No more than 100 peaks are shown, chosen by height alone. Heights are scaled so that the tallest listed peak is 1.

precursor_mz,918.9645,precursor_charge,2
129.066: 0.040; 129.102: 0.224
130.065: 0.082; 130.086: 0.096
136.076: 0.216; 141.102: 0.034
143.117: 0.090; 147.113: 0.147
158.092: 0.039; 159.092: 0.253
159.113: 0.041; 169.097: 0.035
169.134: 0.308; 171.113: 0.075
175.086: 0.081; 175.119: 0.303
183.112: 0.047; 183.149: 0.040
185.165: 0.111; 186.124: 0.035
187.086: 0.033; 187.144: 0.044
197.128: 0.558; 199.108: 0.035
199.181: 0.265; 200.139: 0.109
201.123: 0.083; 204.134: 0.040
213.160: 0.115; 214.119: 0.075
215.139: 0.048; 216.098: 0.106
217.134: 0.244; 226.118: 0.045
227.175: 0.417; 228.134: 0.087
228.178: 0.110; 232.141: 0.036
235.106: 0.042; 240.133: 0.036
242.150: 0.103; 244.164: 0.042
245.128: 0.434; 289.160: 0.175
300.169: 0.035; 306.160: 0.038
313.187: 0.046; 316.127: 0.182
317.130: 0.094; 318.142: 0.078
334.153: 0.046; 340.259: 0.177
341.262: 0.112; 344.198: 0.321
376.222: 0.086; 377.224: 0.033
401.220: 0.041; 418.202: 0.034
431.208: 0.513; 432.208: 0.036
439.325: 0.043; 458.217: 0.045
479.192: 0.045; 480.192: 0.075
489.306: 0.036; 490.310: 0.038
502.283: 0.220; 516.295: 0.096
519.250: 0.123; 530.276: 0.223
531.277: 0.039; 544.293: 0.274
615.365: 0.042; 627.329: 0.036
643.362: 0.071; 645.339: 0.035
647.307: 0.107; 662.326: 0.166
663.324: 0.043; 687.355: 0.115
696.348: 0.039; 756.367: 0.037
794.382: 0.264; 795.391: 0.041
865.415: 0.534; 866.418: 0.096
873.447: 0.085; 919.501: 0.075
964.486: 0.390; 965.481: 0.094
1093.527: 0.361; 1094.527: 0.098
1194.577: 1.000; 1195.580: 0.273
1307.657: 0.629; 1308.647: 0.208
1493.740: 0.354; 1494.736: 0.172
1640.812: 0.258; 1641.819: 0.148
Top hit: VPFWLTEVAFQTEGGR (confidence 0.99)
Elemental formula: C86H125N21O24
Theoretical neutral mass: 1835.9206 Da
Bond coverage: 14 of 15
Neutral mass: 1835.914 Da
Ions assigned: y(1) 175.12 | y(2) 232.14 | y(3) 289.16 | y(4) 418.20 | y(5) 519.25 | y(6) 647.31 | y(7) 794.38 | y(8) 865.42 | y(9) 964.49 | y(10) 1093.53 | y(11) 1194.58 | y(12) 1307.66 | y(13) 1493.74 | y(14) 1640.81 | b(2) 197.13 | b(3) 344.20 | b(4) 530.28 | b(5) 643.36 | b(7) 873.45 | y(1)-NH3 158.09 | a(2) 169.13 | a(4) 502.28 | a(5) 615.37 | int(VA-CO) 143.12 | int(VA) 171.11 | int(LT-CO) 187.14 | int(LT) 215.14 | int(PF-CO) 217.13 | int(PF) 245.13 | int(WL) 300.17 | int(FW-CO) 306.16 | int(FW) 334.15 | int(WLT) 401.22 | int(PFW) 431.21 | int(PFWL) 544.29 | int(PFWLT) 645.34 | imm. W 159.09 | int(PFW) M+1 432.21 | b(4) M+1 531.28 | y(7) M+1 795.39 | y(8) M+1 866.42 | y(9) M+1 965.48 | y(10) M+1 1094.53 | y(11) M+1 1195.58 | y(13) M+1 1494.74 | y(14) M+1 1641.82

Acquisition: The specimen is from Taeniopygia guttata. The sample: run type: fraction series; extract: RIPA buffer protein extract, SDS-PAGE in-gel tryptic digest. The protease used was trypsin. For these measurements the instrument was Q Exactive and fragmentation was done by HCD.